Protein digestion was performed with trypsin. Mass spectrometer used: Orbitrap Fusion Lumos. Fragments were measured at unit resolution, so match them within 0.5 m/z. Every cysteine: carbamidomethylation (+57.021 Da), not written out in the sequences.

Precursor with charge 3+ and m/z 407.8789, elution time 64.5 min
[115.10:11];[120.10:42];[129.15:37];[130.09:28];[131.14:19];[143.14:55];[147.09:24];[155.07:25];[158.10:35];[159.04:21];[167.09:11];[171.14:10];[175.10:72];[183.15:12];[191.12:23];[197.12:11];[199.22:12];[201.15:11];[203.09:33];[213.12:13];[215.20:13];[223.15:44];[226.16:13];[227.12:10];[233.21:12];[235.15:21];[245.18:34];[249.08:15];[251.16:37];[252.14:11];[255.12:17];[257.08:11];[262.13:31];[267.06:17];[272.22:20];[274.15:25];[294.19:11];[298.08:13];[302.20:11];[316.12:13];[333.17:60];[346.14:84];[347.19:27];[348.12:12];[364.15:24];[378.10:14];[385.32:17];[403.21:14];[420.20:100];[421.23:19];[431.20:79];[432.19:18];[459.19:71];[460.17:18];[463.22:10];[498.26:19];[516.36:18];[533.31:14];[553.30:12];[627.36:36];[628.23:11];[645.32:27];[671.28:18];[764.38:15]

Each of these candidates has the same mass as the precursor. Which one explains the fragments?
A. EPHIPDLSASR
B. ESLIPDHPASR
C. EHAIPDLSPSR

Result: A, EPHIPDLSASR.

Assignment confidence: 99%
Peak assignments: 175.10 (y1); 262.13 (y2); 333.17 (y3); 167.09 (y3++); 420.20 (y4); 533.31 (y5); 267.06 (y5++); 498.26 (y9++); 364.15 (b3); 403.21 (y4-NH3); 346.14 (b3-H2O); 459.19 (b4-H2O); 671.28 (b6-H2O); 421.23 (y4 13C); 460.17 (b4-H2O 13C)